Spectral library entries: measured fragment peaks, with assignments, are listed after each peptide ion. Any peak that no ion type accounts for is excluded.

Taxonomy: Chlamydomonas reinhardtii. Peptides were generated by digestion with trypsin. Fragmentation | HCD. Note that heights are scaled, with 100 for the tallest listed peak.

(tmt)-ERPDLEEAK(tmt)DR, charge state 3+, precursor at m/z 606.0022
112.087 17 R-NH3 immonium
158.092 16 y_1-NH3
175.118 100 y_1
230.170 93 cleaved tag
331.217 13 a_1
359.212 25 b_1
359.723 14 y_4++
364.199 48 b_4++
424.244 9 y_5++
486.600 4 y_10+++
498.285 14 b_2-NH3
515.312 8 b_2
545.308 37 y_7++
599.997 32 precursor-H2O+++
600.325 39 precursor-NH3+++
651.345 8 y_9++
710.364 23 b_4-NH3
718.438 5 y_4
727.389 27 b_4
821.435 27 b_10++
1089.606 8 y_7
Assignment confidence: 98%

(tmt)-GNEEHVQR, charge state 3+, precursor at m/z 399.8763
110.071 100 H immonium
112.087 6 R-NH3 immonium
158.092 5 y_1-NH3
175.118 36 y_1
209.139 9 int(HV-CO)
228.133 5 int(VQ)
230.169 10 cleaved tag
237.133 9 int(HV)
249.097 9 int(EH-H2O)
267.108 4 int(EH)
270.155 11 y_4++
286.149 12 y_2-NH3
287.190 11 b_1
303.176 29 y_2
325.672 4 y_5-H2O++
373.238 11 a_2
385.218 4 y_3-NH3
389.686 2 b_5-H2O++
393.872 1 precursor-H2O+++
402.244 51 y_3
502.280 28 a_3
522.279 2 y_4-NH3
530.275 43 b_3
539.302 24 y_4
631.321 19 a_4
641.306 2 b_4-H2O
650.336 2 y_5-H2O
659.317 37 b_4
668.345 5 y_5
Assignment confidence: 99%

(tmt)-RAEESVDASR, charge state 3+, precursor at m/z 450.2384
112.087 19 R-NH3 immonium
158.092 25 y_1-NH3
175.119 73 y_1
193.639 4 b_1++
230.170 39 cleaved tag
245.124 11 y_2-NH3
293.678 14 b_3++
333.187 65 y_3
358.199 13 b_4++
401.716 17 b_5++
440.281 12 b_2-NH3
444.234 15 precursor-H2O+++
448.214 42 y_4
508.763 100 b_7++
544.281 4 b_8++
547.282 9 y_5
569.322 22 b_3-NH3
578.796 5 b_9-H2O++
634.315 20 y_6
698.364 16 b_4-NH3
745.346 3 y_7-H2O
763.359 3 y_7
785.399 15 b_5-NH3
Assignment confidence: 99%

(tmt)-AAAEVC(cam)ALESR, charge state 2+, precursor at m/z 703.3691
112.087 7 R-NH3 immonium
133.043 18 C(cam) immonium
158.092 17 y_1-NH3
175.118 47 y_1
230.169 86 cleaved tag
232.074 8 int(C(cam)A)
245.124 17 y_2-NH3
262.150 100 y_2
272.123 4 int(AAE)
273.211 31 a_1
301.206 43 b_1
331.142 5 int(VC(cam)A)
344.248 10 a_2
345.158 9 int(C(cam)AL)
372.243 30 b_2
374.166 5 y_3-NH3
391.192 7 y_3
415.285 5 a_3
443.280 27 b_3
504.276 5 y_4
544.327 10 a_4
572.322 75 b_4
643.396 7 a_5
671.390 49 b_5
694.361 13 precursor-H2O++
735.344 12 y_6
803.427 10 a_6
831.420 42 b_6
834.411 32 y_7
874.463 8 a_7
902.457 53 b_7
963.453 14 y_8
1015.540 22 b_8
1034.491 25 y_9
1105.527 43 y_10
1144.584 20 b_9
Assignment confidence: 99%

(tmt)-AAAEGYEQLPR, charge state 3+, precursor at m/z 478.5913
112.087 3 R-NH3 immonium
136.075 100 Y immonium
158.092 4 y_1-NH3
175.118 22 y_1
193.096 13 int(GY-CO)
221.091 3 int(GY)
230.169 17 cleaved tag
240.097 9 int(EQ-H2O)
255.144 23 y_2-NH3
258.107 5 int(EQ)
265.117 3 int(YE-CO)
272.171 36 y_2
273.211 6 a_1
293.112 3 int(YE)
301.206 11 b_1
344.248 5 a_2
372.243 35 b_2
385.254 16 y_3
415.285 6 a_3
443.280 47 b_3
495.303 7 y_4-H2O
496.286 9 y_4-NH3
513.312 24 y_4
544.327 8 a_4
572.322 27 b_4
601.349 2 a_5
611.335 5 b_5-H2O
624.344 12 y_5-H2O
625.331 1 y_5-NH3
629.343 60 b_5
642.354 29 y_5
764.413 8 a_6
792.405 8 b_6
805.417 4 y_6
862.438 7 y_7
921.450 2 b_7
Assignment confidence: 99%

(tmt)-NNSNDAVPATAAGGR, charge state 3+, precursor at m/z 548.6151
112.087 7 R-NH3 immonium
141.102 17 int(PA-CO)
158.092 8 y_1-NH3
169.097 16 int(PA)
173.091 3 int(AT)
175.119 13 y_1
226.118 4 int(ATA-H2O)
230.077 4 int(ND)
230.170 9 cleaved tag
244.128 2 int(ATA)
252.133 4 int(PAT-H2O)
270.144 8 int(PAT)
272.134 3 y_3-NH3
289.161 5 y_3
293.158 3 y_7-H2O++
341.181 4 int(PATA)
341.684 6 y_8-H2O++
343.172 4 y_4-NH3
344.212 11 b_1
350.689 7 y_8++
360.198 11 y_4
431.235 12 y_5
458.255 16 b_2
527.276 1 b_3-H2O
532.282 29 y_6
545.287 13 b_3
585.309 5 y_7-H2O
603.320 20 y_7
642.303 2 b_4-NH3
659.328 7 b_4
682.361 4 y_8-H2O
683.344 4 y_8-NH3
700.372 90 y_8
757.330 10 b_5-NH3
774.356 100 b_5
799.438 2 y_9
817.400 5 a_6
828.367 3 b_6-NH3
845.393 50 b_6
916.465 5 a_7
944.462 6 b_7
Assignment confidence: 99%